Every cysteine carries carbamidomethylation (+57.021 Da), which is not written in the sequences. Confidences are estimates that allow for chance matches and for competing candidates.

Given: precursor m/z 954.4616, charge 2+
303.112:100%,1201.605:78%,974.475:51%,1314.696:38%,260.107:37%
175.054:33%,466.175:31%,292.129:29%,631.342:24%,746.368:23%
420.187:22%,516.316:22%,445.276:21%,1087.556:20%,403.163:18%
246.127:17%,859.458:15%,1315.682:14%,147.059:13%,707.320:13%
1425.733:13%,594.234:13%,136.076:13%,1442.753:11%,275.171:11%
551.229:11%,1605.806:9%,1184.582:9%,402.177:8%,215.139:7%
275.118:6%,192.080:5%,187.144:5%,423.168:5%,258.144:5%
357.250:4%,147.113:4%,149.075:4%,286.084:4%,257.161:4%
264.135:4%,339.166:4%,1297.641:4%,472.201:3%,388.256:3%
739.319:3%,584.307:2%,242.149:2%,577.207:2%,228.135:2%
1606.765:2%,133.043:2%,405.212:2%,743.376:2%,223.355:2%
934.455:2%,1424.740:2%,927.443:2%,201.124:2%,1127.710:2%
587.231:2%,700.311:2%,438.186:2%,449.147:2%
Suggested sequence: (carb)-MQYQINIDIDDAGLQK
Confidence: probable
Modified residues: carbamylation on the N-terminus | Error: -0.4 ppm | Bonds covered: 15 of 15 | Source protein: Uncharacterized protein (NVIE_021810, A0A060HSL5) | Protein positions: 1-16 | Species: Nitrososphaera viennensis | Neutral mass: 1906.909 Da | Order not fixed by the main ion series: none
Annotation: 303.112 b2+ | 1201.605 y11+ | 974.475 y9+ | 1314.696 y12+ | 175.054 b1+ | 466.175 b3+ | 292.129 int QY | 631.342 y6+ | 746.368 y7+ | 420.187 int QYQ | 516.316 y5+ | 445.276 y4+ | 1087.556 y10+ | 859.458 y8+ | 147.059 a1+ | 707.320 b5+ | 1425.733 y13-NH3+ | 594.234 b4+ | 136.076 Imm-Y | 1442.753 y13+ | 275.171 y2+ | 1605.806 y14+ | 1184.582 y11-NH3+ | 275.118 a2+ | 258.144 y2-NH3+ | 147.113 y1+ | 286.084 b2-NH3+ | 257.161 y2-H2O+ | 264.135 int QY-CO | 388.256 y3+ | 242.149 int QI | 577.207 b4-NH3+ | 228.135 int IN | 405.212 int YQI | 934.455 b7+ | 1424.740 y13-H2O+ | 438.186 a3+ | 449.147 b3-NH3+

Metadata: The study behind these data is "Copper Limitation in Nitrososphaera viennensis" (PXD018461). Organism: Nitrososphaera viennensis EN76. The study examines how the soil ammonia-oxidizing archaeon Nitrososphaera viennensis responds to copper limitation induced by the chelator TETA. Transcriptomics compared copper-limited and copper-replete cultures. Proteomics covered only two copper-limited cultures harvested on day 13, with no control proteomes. Peptides were generated by digestion with trypsin. The measurements were made on Q Exactive Plus. Where isotope peaks gave a fragment's charge, it was converted to its singly charged m/z.